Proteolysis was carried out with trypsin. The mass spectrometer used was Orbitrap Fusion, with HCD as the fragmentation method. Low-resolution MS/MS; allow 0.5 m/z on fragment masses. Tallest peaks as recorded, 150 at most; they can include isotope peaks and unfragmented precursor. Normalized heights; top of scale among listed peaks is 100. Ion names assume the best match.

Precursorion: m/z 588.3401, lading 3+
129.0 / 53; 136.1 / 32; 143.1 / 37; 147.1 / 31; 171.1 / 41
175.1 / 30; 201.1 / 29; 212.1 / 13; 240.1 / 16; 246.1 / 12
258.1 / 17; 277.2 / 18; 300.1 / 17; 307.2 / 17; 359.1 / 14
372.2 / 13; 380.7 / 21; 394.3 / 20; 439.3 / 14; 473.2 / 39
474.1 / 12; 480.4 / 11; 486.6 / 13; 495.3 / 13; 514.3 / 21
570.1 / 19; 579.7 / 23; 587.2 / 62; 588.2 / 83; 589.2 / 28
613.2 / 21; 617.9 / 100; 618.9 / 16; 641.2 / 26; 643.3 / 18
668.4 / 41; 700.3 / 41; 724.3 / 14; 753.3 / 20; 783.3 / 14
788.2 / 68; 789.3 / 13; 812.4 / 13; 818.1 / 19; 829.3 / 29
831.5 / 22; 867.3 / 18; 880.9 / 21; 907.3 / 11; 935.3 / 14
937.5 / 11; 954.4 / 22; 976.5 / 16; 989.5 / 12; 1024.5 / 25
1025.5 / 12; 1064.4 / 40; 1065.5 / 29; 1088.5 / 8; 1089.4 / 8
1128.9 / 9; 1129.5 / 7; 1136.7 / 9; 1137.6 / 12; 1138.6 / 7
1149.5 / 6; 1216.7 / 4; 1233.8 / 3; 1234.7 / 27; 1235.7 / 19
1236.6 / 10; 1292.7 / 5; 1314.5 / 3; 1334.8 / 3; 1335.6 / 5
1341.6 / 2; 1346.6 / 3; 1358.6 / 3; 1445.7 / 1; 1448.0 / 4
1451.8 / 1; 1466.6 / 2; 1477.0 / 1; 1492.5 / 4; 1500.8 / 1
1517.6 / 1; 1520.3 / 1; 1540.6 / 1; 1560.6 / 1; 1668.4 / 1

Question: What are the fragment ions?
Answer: 129.0 y1-H2O, 143.1 a2, 147.1 y1, 171.1 b2, 246.1 y2, 300.1 b3, 359.1 y3, 617.9 y12(2+), 668.4 y13(2+), 753.3 y7, 937.5 y9, 1024.5 y10, 1025.5 y10 iso1, 1129.5 b11-H2O, 1137.6 y11, 1138.6 y11 iso1, 1216.7 y12-H2O, 1234.7 y12, 1235.7 y12 iso1, 1335.6 y13

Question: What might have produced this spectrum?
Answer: VAEQTPLSALHVASLVK (almost certain, 99%)

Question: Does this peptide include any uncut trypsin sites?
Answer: None were missed.

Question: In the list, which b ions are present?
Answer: b2 and b3.